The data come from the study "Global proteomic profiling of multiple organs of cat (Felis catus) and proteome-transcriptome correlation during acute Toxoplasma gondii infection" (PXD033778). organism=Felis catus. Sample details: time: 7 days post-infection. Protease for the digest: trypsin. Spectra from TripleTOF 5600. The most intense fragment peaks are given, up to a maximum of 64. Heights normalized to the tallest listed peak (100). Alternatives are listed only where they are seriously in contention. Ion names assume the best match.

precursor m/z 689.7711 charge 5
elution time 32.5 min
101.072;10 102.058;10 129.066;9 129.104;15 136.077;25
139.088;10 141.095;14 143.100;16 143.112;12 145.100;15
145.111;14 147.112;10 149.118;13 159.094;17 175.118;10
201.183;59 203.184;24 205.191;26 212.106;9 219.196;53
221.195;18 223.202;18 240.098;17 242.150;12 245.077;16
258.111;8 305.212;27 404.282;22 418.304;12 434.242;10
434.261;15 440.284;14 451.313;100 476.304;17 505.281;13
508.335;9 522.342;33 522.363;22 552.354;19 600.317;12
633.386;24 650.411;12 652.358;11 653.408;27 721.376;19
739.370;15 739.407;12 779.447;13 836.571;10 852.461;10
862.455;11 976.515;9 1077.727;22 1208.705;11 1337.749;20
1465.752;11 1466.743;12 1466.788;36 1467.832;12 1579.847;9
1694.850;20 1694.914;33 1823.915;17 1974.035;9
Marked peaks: immonium Q = 101.072 | whole tag = 305.212 | b1+ = 404.282 | y1+ = 451.313 | b3++ = 476.304 | y2+ = 522.363 | y3-NH3+ = 633.386 | y3+ = 650.411 | y4+ = 779.447 | b2+ = 836.571 | b11++ = 976.515 | b5+ = 1208.705 | b6+ = 1337.749 | b7+ = 1466.788 | b9+ = 1694.914 | b10+ = 1823.915
Top hit: [+304.2054]-VK[+304.2054]DQEEELDEQAGTIQMLEQAK[+304.2054]
Reliability: 99%
PTMs: an iTRAQ 8-plex tag on the N-terminus, an iTRAQ 8-plex tag on K2 and an iTRAQ 8-plex tag on K22 | Calculated monoisotopic mass: 3443.8222 Da | Precursor error: -0.9 ppm | Bond coverage: 13 of 21 | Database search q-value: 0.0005 | Observed mass: 3443.819 Da